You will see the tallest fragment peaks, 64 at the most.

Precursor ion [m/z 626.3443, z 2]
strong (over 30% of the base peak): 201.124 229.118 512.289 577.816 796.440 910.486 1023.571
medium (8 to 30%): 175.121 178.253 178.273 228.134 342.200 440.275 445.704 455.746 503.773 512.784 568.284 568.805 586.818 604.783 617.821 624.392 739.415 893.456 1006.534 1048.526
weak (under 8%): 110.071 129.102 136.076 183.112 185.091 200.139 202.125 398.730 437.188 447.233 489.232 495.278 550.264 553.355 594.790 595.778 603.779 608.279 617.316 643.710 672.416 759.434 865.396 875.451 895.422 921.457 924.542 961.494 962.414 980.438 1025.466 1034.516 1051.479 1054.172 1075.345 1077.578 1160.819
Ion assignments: 110.071 (imm. H), 175.121 (y1), 200.139 (int(IN-CO)), 201.124 (a2), 202.125 (a2 isotope), 228.134 (int(IN)), 229.118 (b2), 342.200 (b3), 398.730 (y7²⁺), 440.275 (y3), 447.233 (y8-NH3²⁺), 455.746 (y8²⁺), 503.773 (y9-NH3²⁺), 512.289 (y9²⁺), 553.355 (y4), 617.821 (parent-NH3²⁺), 624.392 (y5), 739.415 (y6), 796.440 (y7), 893.456 (y8-NH3), 910.486 (y8), 1006.534 (y9-NH3), 1023.571 (y9), 1077.578 (b10)
Matches:
* DIINGDAIHKR - near certain
PTMs: none
Molecular formula: C53H90N18O17
Calculated monoisotopic mass: 1250.6731 Da
Precursor mass error: +0.7 ppm
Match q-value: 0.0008
Protein match: Protein SCAI (SCAI, Q8N9R8)
Neutral mass: 1250.674 Da
Residues whose order the peaks leave open: D1-I2, H9-K10

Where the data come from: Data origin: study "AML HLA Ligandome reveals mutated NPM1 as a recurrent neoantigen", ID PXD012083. Sample species: Homo sapiens. Sample details: clinical group: acute myeloid leukemia; extract: HLA-bound peptides (immunoprecipitation). No protease was added before measurement. Fragmented by HCD.